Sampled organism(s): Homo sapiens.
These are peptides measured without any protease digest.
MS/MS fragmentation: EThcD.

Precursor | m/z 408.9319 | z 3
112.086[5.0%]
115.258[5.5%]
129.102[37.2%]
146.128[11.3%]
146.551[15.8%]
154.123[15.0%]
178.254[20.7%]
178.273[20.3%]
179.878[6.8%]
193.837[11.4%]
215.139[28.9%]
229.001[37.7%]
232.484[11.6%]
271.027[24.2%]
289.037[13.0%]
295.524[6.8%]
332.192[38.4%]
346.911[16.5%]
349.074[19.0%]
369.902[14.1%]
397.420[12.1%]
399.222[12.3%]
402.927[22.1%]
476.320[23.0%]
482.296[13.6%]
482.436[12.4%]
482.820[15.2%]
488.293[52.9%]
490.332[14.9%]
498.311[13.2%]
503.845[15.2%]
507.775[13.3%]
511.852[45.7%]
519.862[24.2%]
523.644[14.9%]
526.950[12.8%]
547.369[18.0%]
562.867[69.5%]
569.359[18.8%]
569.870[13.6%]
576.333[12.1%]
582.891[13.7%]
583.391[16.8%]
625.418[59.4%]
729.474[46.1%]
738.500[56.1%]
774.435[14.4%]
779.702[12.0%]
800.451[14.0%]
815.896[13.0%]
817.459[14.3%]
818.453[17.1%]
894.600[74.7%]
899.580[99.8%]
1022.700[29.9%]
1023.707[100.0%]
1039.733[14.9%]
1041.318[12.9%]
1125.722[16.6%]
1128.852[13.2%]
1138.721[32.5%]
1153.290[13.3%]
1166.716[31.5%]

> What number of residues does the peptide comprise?
Residues: 11.

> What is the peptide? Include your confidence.
ADKRIKVAKPV - 0.99

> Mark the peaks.
y2+ 215.139 | y9++ 519.862 | y9+++ 346.911 | z6+ 625.418 | z7+ 738.500 | z8+ 894.600 | z9+ 1022.700 | z9++ 511.852 | z10++ 569.359 | c3+ 332.192 | c4+ 488.293 | c6+ 729.474 | c8+ 899.580 | c10++ 562.867 | z9+H+ 1023.707 | precursor-H2O+++ 402.927 | R-NH3 immonium 112.086